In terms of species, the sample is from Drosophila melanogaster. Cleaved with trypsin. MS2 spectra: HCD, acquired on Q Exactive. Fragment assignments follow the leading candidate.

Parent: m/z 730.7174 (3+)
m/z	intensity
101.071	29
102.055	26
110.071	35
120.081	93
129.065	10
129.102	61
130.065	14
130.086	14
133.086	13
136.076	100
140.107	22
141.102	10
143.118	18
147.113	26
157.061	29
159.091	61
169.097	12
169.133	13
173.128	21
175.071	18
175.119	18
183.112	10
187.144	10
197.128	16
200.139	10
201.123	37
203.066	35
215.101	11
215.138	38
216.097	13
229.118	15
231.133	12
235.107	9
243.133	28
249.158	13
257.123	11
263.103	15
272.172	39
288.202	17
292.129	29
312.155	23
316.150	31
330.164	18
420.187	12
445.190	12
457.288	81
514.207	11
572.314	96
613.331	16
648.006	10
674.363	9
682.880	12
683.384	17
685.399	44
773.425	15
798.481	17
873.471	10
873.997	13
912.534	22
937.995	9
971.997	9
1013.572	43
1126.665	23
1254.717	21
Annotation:
| m/z | ion |
|---|---|
| 101.071 | immonium Q |
| 102.055 | immonium E |
| 136.076 | immonium Y |
| 173.128 | internal-SL-CO |
| 175.071 | a2 |
| 175.119 | y1 |
| 183.112 | internal-SL-H2O |
| 187.144 | internal-LT-CO |
| 197.128 | internal-LT-H2O |
| 201.123 | internal-SL |
| 203.066 | b2 |
| 215.138 | internal-LT |
| 216.097 | internal-TN |
| 229.118 | internal-DI |
| 243.133 | internal-IE |
| 257.123 | internal-QQ |
| 272.172 | y2 |
| 292.129 | internal-YQ |
| 312.155 | internal-IES-H2O |
| 316.150 | b3 |
| 330.164 | internal-IES |
| 420.187 | internal-YQQ |
| 445.190 | b4 |
| 457.288 | y4 |
| 572.314 | y5 |
| 682.880 | y12-H2O++ |
| 683.384 | y12-H2O++ isotope |
| 685.399 | y6 |
| 773.425 | y13++ |
| 798.481 | y7 |
| 873.471 | y15++ |
| 937.995 | y16++ |
| 1013.572 | y9 |
| 1126.665 | y10 |
| 1254.717 | y11 |
Potential peptides:
* SDIESLYQQLTNLIN[+0.9840]GKPR [99%]
Modified residues: deamidation on N15; Calculated monoisotopic mass: 2189.1328 Da; Error: -1.1 ppm; Matched intensity: 62%; Bond coverage: 13 of 18; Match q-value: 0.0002; Protein match: Serine/threonine-protein kinase polo (polo, P52304); Position in protein: 353-371; Order taken from the database: S1-D2, S5-L6, Y7-Q8, T11-N12, G16-K17